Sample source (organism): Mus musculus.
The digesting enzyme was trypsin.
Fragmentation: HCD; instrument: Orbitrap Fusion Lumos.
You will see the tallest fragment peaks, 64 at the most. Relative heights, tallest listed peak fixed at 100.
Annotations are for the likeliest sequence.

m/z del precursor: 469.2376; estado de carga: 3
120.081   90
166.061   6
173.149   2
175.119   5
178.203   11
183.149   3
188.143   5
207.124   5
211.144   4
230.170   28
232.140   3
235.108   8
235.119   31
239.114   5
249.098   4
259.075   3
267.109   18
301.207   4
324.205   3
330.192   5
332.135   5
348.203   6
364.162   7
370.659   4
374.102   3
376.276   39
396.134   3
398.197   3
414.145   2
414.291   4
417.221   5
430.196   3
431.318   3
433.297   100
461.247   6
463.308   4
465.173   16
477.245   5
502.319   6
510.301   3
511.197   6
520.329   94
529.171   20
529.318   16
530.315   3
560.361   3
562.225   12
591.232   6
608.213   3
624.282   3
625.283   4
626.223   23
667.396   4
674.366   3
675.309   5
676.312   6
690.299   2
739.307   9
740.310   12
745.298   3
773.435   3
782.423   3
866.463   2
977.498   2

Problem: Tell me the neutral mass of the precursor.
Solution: With 1.00728 as the proton mass, (m/z − 1.00728) × 3 = 1404.691 Da.

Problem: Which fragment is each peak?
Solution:
  376.276 y1+ +K(+229.16)
  433.297 y2+ +G
  520.329 y3+ +S
  667.396 y4+ +F
  782.423 y5+ +D
  211.144 b2+ +LP
  348.203 b3+ +H
  477.245 b4+ +E
  624.282 b5+ +M(+15.99)
  739.307 b6+ +D
  502.319 y3-H2O+
  330.192 b3-H2O+
  675.309 b6-CH4SO+
  183.149 a2+
  207.124 internal-PH-CO
  235.108 internal-FS
  235.119 internal-PH
  239.114 internal-HE-CO
  249.098 internal-HE-H2O
  267.109 internal-HE
  364.162 internal-PHE
  396.134 internal-HEM(+15.99)-H2O
  414.145 internal-HEM(+15.99)
  511.197 internal-PHEM(+15.99)
  529.171 internal-HEM(+15.99)D
  626.223 internal-PHEM(+15.99)D
  120.081 F immonium
  230.170 whole tag

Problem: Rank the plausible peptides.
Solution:
#1 LPHEM(+15.99)DFSGK(+229.16) [secure]

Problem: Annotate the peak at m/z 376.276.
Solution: At m/z 376.276: y1+, corresponding to the last residue (K), charge 1+.

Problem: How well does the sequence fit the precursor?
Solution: The error is -0.1 ppm, given a calculated m/z of 469.2376.

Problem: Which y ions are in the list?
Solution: y1, y2, y3, y4 and y5.

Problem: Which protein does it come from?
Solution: Glycine dehydrogenase (decarboxylating), mitochondrial (Gldc, Q91W43), residues 253 to 262.